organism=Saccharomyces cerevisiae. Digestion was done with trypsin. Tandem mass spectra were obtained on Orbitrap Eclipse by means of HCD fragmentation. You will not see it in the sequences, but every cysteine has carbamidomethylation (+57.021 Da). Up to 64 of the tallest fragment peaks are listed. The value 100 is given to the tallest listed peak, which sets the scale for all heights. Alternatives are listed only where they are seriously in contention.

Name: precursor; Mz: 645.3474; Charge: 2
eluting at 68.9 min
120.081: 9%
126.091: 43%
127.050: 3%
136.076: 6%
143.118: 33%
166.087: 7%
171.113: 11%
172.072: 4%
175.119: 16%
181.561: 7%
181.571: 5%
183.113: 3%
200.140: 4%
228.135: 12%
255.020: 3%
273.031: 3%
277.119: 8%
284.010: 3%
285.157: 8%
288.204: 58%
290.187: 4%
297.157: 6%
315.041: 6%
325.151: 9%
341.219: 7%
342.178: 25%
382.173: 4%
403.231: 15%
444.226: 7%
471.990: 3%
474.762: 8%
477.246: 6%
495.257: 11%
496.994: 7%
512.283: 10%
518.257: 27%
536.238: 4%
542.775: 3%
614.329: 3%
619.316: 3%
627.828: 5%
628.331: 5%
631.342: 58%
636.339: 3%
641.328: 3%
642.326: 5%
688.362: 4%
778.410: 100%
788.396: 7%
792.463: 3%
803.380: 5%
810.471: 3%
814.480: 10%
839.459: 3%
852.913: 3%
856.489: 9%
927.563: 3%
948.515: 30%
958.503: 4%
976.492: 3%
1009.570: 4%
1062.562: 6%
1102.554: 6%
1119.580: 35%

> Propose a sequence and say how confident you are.
* GLGNK(+42.01)FLDDLR | 99%

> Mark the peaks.
Imm-F 120.081, Imm-K(ac)-NH3 126.091, a2 143.118, b2 171.113, internal-GN 172.072, y1 175.119, a3 200.140, b3 228.135, internal-NK(+42.01) 285.157, y2 288.204, b4-NH3 325.151, b4 342.178, y3 403.231, y7++ 474.762, b5-NH3 495.257, b5 512.283, y4 518.257, y5 631.342, precursor-H2O++ 636.339, b6-NH3 642.326, y6 778.410, y7 948.515, y8 1062.562, y9-NH3 1102.554, y9 1119.580

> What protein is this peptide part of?
Uncharacterized GTP-binding protein YGR210C (YGR210C, P42942), residues 96 to 106.

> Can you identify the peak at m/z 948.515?
The peak at m/z 948.515 is the ion y7, which here means the last 7 residues (KFLDDLR), charge 1+.

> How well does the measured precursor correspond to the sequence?
The calculated m/z equals 645.3461; accordingly, the error equals +2.1 ppm.